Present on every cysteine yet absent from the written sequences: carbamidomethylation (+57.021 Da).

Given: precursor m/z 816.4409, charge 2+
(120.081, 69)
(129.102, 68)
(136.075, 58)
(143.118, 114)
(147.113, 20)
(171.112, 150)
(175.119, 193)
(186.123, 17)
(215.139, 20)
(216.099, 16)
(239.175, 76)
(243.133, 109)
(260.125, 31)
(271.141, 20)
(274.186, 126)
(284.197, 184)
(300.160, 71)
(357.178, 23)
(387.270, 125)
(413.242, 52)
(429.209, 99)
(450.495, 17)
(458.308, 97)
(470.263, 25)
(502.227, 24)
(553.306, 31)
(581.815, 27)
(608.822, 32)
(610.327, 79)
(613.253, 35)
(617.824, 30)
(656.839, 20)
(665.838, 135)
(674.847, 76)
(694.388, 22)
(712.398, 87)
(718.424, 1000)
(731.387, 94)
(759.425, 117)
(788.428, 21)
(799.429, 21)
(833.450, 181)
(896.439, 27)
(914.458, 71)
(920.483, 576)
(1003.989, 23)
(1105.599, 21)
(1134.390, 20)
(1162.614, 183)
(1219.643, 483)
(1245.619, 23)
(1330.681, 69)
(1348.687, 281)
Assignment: GLIEGK[+114.0429]SDPYALVR
Assignment confidence: 0.99
Close rivals: none in contention
Chemical formula: C72H118N20O23
Calculated mass: 1630.8679 Da
Error: -0.4 ppm
Share of listed intensity explained: 86%
Cleavages seen: 11 of 13
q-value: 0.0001
Neutral mass: 1630.867 Da
Annotated peaks: y1 +R at 175.12, y2 +V at 274.19, y3 +L at 387.27, y4 +A at 458.31, y6 +PY at 718.42, y7 +D at 833.45, y8 +S at 920.48, y9 +K[+114.0429] at 1162.61, y9++ at 581.82, y10 +G at 1219.64, y10++ at 610.33, y11 +E at 1348.69, y11++ at 674.85, y12++ +I at 731.39, b2 +GL at 171.11, b3 +I at 284.20, b4 +E at 413.24, b5 +G at 470.26, b6 +K[+114.0429] at 712.40, b7 +S at 799.43, b8 +D at 914.46, b11 +PYA at 1245.62, y11-H2O at 1330.68, y11-H2O++ at 665.84, b6-H2O at 694.39, b8-H2O at 896.44, a2 at 143.12, internal IE-CO at 215.14, internal IE at 243.13, internal EGK[+114.0429] at 429.21, internal GK[+114.0429]SD at 502.23, immonium Y at 136.08

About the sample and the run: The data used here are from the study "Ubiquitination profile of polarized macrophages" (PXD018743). The biological material was derived from Mus musculus. The digestion used trypsin. Spectra were recorded on Q Exactive using HCD fragmentation.